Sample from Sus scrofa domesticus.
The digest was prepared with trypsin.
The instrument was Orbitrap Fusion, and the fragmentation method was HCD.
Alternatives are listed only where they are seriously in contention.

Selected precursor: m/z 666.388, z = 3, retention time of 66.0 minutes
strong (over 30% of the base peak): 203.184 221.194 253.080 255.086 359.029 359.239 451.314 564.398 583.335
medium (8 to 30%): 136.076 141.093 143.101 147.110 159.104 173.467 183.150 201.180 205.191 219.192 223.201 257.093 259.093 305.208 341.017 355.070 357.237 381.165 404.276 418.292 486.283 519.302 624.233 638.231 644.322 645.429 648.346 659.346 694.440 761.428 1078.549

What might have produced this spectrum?
[iTRAQ8plex]-VDELTTDLEILK[iTRAQ8plex] (confidence 99%)

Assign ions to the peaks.
451.314 y1, 564.398 y2, 404.276 b1, 519.302 b2, 648.346 b3, 761.428 b4, 1078.549 b7, 305.208 intact tag

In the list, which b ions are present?
b1, b2, b3, b4 and b7.

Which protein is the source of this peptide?
Dynactin subunit 1 (DCTN1, A0A287B8J2), residues 332 to 343 (shared; other genes: 3).

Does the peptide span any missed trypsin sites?
No missed cleavages.